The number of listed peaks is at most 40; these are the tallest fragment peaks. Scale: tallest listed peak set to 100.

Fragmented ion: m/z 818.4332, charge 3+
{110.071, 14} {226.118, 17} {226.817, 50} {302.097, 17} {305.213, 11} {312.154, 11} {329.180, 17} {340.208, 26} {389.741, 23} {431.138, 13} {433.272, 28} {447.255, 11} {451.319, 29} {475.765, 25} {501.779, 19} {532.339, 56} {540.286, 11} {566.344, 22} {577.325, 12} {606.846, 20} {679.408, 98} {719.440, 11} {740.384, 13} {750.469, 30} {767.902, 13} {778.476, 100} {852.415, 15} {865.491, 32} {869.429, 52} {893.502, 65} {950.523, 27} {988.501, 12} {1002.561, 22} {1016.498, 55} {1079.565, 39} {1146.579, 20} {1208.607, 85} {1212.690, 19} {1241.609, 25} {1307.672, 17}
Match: [+304.2071]-TGNYEFPQPLHDALDK[+304.2071], confident
Calculated monoisotopic mass: 2452.2884 Da
Share of listed intensity explained: 34%
Cleavages seen: 10 of 15
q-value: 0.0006
Peptide ends: one end was not made by the enzyme
Residues the ladder does not order: T1-N3, P7-Q8, P9-L10, A13-L14
Peak identities: 110.071 (immonium H), 305.213 (tag ion), 451.319 (y1), 501.779 (y6++), 566.344 (y2), 577.325 (b3), 606.846 (y8++), 740.384 (b4), 750.469 (y4), 852.415 (b12++), 865.491 (y5), 869.429 (b5), 988.501 (a6), 1002.561 (y6), 1016.498 (b6), 1212.690 (y8), 1241.609 (b8)

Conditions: The protein sample was treated with trypsin for digestion. The measurements were made on Orbitrap Fusion Lumos.